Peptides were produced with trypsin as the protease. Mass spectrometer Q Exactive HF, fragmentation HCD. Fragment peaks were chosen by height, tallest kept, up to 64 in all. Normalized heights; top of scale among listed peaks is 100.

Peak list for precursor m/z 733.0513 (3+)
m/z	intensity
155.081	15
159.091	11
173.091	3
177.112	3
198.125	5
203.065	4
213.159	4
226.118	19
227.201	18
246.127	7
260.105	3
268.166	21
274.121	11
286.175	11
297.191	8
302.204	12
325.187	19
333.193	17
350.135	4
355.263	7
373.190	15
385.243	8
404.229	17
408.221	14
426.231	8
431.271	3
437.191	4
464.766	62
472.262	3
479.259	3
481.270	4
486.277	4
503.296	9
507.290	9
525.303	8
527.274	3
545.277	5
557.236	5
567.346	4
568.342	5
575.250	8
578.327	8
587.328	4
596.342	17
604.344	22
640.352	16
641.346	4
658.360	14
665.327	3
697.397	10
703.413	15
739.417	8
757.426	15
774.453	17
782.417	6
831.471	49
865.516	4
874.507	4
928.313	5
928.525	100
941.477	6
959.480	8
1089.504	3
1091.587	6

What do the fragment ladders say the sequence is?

Neutral mass 2196.132 Da (precursor m/z 733.0513, 3+).

y ladder, starting at 19.018 for water plus a proton, read from the C-terminus:
y2 333.193: +314.175 = a gap that may be K + W (this step gives no order)
y3 404.229: +71.036 = A
y4 503.296: +99.067 = V
y5 604.344: +101.048 = T
y6 703.413: +99.069 = V
y7 774.453: +71.040 = A
y8 831.471: +57.018 = G
y9 928.525: +97.054 = P
y10 1091.587: +163.062 = Y
From the final y ion to the full peptide (MH+): 1105.55 = a gap, not read here

From the N-terminus, the b series, with one proton (1.007) as its origin:
b2 173.091: +172.084 = a gap that may be A + T (this step gives no order)
b3 286.175: +113.084 = L/I
b4 385.243: +99.068 = V
b5 545.277: +160.034 = C(+57.02)
b6 658.360: +113.083 = L/I
b7 757.426: +99.066 = V
b9 959.480: +202.054 = a gap that may be D + S (this step gives no order)

Across the two ladders, b 959.480 to the complement of y 1091.587: 147.08 = F

The steps fix <172.084>LVC(+57.02)LV<202.054>FYPGAVTVA<314.175>, where a mass stands for residues that they leave open. L is written for L/I.

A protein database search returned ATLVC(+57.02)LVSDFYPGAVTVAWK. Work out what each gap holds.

AT weighs 172.085, for the gap of 172.084.
SD weighs 202.059, for the gap of 202.054.
WK weighs 314.174, for the gap of 314.175.
Calculated mass 2196.129 Da; observed 2196.132 Da.

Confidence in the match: high
Fragment ions: {"333.193": "y2+", "404.229": "y3+", "503.296": "y4+", "604.344": "y5+", "703.413": "y6+", "774.453": "y7+", "831.471": "y8+", "928.525": "y9+", "464.766": "y9++", "1091.587": "y10+", "173.091": "b2+", "286.175": "b3+", "385.243": "b4+", "545.277": "b5+", "658.360": "b6+", "757.426": "b7+", "959.480": "b9+", "155.081": "b2-H2O+", "268.166": "b3-H2O+", "640.352": "b6-H2O+", "739.417": "b7-H2O+", "941.477": "b9-H2O+", "203.065": "int(SD)", "213.159": "int(LV)", "226.118": "int(PGA)", "246.127": "int(C(+57.02)L-CO)", "260.105": "int(VC(+57.02))", "274.121": "int(C(+57.02)L)", "325.187": "int(PGAV)", "350.135": "int(SDF)", "373.190": "int(LVC(+57.02))", "426.231": "int(PGAVT)", "472.262": "int(VC(+57.02)LV)", "486.277": "int(LVC(+57.02)L)", "525.303": "int(PGAVTV)", "159.091": "imm. W"}